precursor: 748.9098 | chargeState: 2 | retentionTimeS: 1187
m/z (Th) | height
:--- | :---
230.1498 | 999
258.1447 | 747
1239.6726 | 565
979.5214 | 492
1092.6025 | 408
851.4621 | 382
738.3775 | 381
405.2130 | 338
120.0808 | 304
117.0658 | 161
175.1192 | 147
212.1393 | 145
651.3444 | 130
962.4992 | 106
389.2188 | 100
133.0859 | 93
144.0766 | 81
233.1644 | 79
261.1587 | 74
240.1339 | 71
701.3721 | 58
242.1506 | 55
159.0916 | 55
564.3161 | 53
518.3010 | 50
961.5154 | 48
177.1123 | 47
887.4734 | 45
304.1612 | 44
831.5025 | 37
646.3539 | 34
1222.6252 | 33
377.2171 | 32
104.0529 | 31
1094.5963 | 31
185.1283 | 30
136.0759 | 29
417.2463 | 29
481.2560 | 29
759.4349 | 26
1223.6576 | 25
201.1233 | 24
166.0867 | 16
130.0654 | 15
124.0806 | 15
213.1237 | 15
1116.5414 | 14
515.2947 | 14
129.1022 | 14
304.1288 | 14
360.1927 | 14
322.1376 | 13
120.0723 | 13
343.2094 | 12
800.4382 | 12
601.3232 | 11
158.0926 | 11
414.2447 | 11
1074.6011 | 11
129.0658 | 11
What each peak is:
| m/z | ion |
|---|---|
| 175.1192 | y1 +R |
| 304.1612 | y2 +E |
| 417.2463 | y3 +L |
| 564.3161 | y4 +F |
| 651.3444 | y5 +S |
| 738.3775 | y6 +S |
| 851.4621 | y7 +L |
| 979.5214 | y8 +Q |
| 1092.6025 | y9 +L |
| 1239.6726 | y10 +F |
| 258.1447 | b2 +[Carbamidomethyl]-SL |
| 405.2130 | b3 +F |
| 518.3010 | b4 +L |
| 646.3539 | b5 +Q |
| 759.4349 | b6 +L |
| 158.0926 | y1-NH3 |
| 961.5154 | y8-H2O |
| 962.4992 | y8-NH3 |
| 481.2560 | y8-H2O^2+ |
| 1074.6011 | y9-H2O |
| 240.1339 | b2-H2O |
| 117.0658 | a1 |
| 230.1498 | a2 |
| 377.2171 | a3 |
| 201.1233 | int LS |
| 233.1644 | int LF-CO |
| 242.1506 | int LQ |
| 261.1587 | int LF |
| 304.1288 | int SSF-H2O |
| 322.1376 | int SSF |
| 389.2188 | int FLQ |
| 120.0808 | Imm-F |
Leading candidate: [Carbamidomethyl]-SLFLQLSSFLER, probability 65%; else something else, probability 35%

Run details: Sample conditions: organism: Helicobacter pylori. Protein digestion was performed with trypsin.